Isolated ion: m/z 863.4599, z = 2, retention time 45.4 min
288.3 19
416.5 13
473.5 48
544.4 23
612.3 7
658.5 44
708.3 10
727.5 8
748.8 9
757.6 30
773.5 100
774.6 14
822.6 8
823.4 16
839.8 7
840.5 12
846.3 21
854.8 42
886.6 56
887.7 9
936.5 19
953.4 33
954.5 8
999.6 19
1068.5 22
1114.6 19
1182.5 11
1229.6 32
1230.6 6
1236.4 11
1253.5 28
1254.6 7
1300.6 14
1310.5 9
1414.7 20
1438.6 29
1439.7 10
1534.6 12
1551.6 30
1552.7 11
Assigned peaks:
y(2): 288.3
y(3): 416.5
y(4): 473.5
y(5): 544.4
b(6): 612.3
y(6): 658.5
y(13)^2: 708.3
b(7): 727.5
y(14)^2: 757.6
y(7): 773.5
y(7) iso1: 774.6
b(8)-18: 822.6
b(8)-17: 823.4
b(8): 840.5
precursor-18^2: 854.8
y(8): 886.6
y(8) iso1: 887.7
b(9)-17: 936.5
b(9): 953.4
b(9) iso1: 954.5
y(9): 999.6
b(10): 1068.5
y(10): 1114.6
b(11): 1182.5
y(11): 1229.6
y(11) iso1: 1230.6
b(12): 1253.5
b(12) iso1: 1254.6
y(12): 1300.6
b(13): 1310.5
y(13): 1414.7
b(14): 1438.6
b(14) iso1: 1439.7
b(15): 1551.6
b(15) iso1: 1552.7
Leading candidate: VLVNADDLLDNAGQLR
Match probability: 0.99
PTMs: none
Chemical formula: C73H124N22O26
Share of listed intensity explained: 93%
Bonds covered: 14 of 15
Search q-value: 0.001
Protein match: Xylose isomerase-like TIM barrel domain-containing protein (pRL110624, Q1M5B1)
Protein's organism: Rhizobium johnstonii
Order taken from the database: V1-L2

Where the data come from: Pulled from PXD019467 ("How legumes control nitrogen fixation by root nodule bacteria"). The sample derives from Rhizobium johnstonii 3841. The sample: strain: 3841; material: bacterial cells (nodule bacteroids mixed with free-living cells); mix: unlabelled pea nodule bacteroids vs 15N-labelled free-living cells (AMS with succinate). Enzyme used for proteolysis: trypsin. The fragmentation method was CID, and the measurements were made on LTQ Orbitrap. Fragment tolerance: 0.5 m/z.